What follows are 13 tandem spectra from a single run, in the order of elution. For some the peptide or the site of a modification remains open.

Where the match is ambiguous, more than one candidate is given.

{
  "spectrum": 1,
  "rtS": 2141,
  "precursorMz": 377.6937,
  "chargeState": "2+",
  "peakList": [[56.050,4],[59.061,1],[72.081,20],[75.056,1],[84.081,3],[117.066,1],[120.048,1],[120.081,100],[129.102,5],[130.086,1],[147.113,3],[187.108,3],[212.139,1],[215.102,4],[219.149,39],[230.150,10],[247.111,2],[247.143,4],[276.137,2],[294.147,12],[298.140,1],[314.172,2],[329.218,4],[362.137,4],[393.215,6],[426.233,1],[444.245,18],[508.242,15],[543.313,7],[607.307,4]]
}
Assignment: no reliable match

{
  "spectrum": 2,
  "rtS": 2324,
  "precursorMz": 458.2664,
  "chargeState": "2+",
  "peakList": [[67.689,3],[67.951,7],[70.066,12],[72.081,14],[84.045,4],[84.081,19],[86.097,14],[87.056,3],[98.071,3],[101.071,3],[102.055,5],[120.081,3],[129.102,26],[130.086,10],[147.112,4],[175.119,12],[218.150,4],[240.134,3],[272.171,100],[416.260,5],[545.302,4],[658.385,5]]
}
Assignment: none found

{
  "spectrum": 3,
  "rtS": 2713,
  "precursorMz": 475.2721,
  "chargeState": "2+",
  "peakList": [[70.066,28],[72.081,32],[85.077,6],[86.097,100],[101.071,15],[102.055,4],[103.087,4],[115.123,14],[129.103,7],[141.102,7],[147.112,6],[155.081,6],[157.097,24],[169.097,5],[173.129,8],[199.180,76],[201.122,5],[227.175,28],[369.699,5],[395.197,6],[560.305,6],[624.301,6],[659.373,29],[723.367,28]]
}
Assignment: LIYNAVEK
Match probability: 55%
Not ruled out: another sequence or form, 45%
Fragment ions:
y1: 147.112
y5: 560.305
y6: 723.367
b2: 227.175
y1-18: 129.103
a2: 199.180
Imm-V: 72.081
Imm-L/I: 86.097
Imm-E: 102.055

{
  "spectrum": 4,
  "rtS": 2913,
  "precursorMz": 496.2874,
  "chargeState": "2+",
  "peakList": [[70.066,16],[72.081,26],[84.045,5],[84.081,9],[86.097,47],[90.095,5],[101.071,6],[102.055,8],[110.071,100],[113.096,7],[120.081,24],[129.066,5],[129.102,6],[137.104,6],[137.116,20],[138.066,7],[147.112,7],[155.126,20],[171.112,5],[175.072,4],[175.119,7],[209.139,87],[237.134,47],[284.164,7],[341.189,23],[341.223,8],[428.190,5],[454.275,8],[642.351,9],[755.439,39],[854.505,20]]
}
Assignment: none found

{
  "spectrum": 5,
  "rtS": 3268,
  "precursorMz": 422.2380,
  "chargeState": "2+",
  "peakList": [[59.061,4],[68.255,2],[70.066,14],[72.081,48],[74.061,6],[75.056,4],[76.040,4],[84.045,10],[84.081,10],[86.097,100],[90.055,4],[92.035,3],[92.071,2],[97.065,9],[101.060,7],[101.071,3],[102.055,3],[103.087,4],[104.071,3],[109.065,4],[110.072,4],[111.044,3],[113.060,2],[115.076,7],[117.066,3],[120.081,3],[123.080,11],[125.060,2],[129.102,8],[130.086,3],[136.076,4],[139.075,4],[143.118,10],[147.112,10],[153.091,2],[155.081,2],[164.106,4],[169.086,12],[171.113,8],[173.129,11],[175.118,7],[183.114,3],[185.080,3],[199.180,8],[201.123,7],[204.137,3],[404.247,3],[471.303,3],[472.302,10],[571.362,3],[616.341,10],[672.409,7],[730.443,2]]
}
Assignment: none found

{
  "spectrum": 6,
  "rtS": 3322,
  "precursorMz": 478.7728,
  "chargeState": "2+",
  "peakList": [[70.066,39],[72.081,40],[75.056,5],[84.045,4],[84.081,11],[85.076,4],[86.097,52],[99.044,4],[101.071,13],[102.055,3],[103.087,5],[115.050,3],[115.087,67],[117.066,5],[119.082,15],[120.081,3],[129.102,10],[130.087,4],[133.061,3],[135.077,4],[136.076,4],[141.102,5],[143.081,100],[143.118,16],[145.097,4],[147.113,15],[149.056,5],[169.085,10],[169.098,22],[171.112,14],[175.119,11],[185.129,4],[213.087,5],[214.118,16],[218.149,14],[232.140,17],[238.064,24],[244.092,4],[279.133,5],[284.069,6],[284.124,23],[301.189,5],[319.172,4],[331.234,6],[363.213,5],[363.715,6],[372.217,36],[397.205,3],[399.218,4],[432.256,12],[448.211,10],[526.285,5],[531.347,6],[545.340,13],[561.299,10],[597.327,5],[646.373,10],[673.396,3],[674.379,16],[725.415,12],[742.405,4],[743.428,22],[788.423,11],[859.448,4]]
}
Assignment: no peptide assigned

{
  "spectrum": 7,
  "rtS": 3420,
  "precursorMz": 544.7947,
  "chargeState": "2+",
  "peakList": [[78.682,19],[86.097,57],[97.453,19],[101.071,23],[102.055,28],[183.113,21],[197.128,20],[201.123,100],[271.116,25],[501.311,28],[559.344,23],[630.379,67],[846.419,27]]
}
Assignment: VTAEEVLAEK
Match probability: 60%
Not ruled out: another sequence or form, 40%
Fragment ions:
y5: 559.344
b2: 201.123
b2-18: 183.113
Imm-L/I: 86.097
Imm-E: 102.055

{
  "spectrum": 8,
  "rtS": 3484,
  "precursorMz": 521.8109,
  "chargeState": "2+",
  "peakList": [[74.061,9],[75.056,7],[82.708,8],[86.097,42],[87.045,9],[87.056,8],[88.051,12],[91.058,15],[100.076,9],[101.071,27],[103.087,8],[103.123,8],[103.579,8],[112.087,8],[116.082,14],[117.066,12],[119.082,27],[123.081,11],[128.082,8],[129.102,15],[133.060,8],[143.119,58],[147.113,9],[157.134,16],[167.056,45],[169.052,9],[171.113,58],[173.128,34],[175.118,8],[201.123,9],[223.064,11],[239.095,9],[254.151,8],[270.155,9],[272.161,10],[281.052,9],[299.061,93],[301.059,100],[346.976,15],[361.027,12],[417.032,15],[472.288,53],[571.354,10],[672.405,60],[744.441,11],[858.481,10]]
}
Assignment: unidentified

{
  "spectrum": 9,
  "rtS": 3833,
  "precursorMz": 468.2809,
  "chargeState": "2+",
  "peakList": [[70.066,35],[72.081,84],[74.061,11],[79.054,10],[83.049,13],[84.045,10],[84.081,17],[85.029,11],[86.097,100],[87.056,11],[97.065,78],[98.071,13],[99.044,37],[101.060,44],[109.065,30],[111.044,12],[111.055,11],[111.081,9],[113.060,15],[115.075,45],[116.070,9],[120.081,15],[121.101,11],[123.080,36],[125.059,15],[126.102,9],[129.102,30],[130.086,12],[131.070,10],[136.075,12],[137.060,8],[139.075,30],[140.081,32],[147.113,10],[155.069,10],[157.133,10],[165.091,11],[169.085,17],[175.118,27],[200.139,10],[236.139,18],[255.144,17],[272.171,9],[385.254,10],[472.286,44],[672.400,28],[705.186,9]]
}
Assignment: unidentified

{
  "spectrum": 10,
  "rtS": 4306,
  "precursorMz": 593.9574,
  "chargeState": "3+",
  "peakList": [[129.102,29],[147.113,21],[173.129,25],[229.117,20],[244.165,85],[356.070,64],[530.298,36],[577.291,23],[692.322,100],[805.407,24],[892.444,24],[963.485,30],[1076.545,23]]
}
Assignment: KELFDVINEDVDESK
Match probability: 60%
Not ruled out: another sequence or form, 40%
Fragment ions:
y1: 147.113
y5: 577.291
y6: 692.322
y1-18: 129.102

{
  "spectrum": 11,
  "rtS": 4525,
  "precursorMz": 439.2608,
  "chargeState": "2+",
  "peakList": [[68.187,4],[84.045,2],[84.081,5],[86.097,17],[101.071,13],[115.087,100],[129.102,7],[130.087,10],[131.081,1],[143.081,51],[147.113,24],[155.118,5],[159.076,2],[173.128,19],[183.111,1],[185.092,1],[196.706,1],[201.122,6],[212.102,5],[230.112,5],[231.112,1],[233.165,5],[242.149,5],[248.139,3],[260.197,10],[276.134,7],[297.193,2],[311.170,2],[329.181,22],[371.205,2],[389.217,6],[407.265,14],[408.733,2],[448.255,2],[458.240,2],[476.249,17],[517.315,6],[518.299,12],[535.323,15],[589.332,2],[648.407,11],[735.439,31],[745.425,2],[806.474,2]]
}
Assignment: AASLLFQK
Match probability: 45%
Not ruled out: AALSLFQK, 15%; another sequence or form, 40%
Two adjacent residues could be the other way round.
Fragment ions (best match):
y1: 147.113
y4: 535.323
y5: 648.407
y6: 735.439
y7: 806.474
b2: 143.081
b3: 230.112
y1-18: 129.102
y1-17: 130.087
y4-18: 517.315
y4-17: 518.299
b3-18: 212.102
a2: 115.087
internal AS-28: 131.081
internal AS: 159.076
internal SL-28: 173.128
internal SL-18: 183.111
internal SL: 201.122
internal FQ-28: 248.139
internal FQ: 276.134
internal LFQ: 389.217
Imm-Q-17: 84.045
Imm-K-17: 84.081
Imm-L/I: 86.097
Imm-Q: 101.071

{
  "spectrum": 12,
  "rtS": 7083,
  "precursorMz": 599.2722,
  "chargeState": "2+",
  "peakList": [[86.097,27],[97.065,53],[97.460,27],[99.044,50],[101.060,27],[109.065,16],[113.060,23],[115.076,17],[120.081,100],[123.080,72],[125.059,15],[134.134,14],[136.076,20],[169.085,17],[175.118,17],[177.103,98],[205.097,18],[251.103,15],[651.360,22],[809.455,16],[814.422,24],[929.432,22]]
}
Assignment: unassigned

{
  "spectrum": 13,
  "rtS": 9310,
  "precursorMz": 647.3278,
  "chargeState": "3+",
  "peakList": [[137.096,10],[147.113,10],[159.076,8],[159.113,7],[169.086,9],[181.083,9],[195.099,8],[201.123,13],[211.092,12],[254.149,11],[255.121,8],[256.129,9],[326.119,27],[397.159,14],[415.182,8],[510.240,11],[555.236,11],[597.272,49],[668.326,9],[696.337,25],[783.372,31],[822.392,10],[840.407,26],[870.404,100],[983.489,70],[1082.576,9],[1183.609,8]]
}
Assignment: no confident match

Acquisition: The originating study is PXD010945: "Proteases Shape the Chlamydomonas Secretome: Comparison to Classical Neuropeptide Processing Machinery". Material from Chlamydomonas reinhardtii was analysed. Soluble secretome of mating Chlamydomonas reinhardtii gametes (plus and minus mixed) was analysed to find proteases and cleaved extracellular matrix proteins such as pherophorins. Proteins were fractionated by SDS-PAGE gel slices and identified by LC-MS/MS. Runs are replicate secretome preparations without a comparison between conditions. Conditions of this sample: material: soluble secretome of mating gametes; extract: SDS-PAGE gel slice, tryptic digest. Cleaved with trypsin. MS/MS acquired on Orbitrap Fusion.